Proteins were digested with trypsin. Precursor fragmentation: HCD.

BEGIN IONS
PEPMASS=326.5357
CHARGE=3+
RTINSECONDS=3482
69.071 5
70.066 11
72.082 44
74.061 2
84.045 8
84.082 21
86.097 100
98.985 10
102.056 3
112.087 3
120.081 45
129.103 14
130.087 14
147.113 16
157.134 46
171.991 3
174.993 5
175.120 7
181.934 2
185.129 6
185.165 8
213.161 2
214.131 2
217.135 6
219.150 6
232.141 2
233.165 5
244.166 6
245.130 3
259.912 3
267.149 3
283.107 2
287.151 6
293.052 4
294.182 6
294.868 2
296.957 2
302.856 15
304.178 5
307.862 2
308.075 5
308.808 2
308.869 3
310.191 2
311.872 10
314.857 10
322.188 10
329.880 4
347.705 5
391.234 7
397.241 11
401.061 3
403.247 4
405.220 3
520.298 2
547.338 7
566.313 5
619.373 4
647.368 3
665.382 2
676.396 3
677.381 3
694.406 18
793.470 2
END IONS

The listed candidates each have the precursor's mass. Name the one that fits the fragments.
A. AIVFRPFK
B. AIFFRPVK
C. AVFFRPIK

A (AIVFRPFK).

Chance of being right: 99%
Peak assignments:
147.113	y1
74.061	y1(2+)
294.182	y2
391.234	y3
547.338	y4
694.406	y5
347.705	y5(2+)
232.141	y5(3+)
793.470	y6
397.241	y6(2+)
302.856	y7(3+)
185.129	b2
129.103	y1-H2O
130.087	y1-NH3
677.381	y5-NH3
157.134	a2
185.165	int(IV-CO)
213.161	int(IV)
217.135	int(PF-CO)
245.130	int(PF)
304.178	int(FR)
403.247	int(VFR)
70.066	imm. P
72.082	imm. V
84.082	imm. K-NH3
86.097	imm. L/I
112.087	imm. R-NH3
120.081	imm. F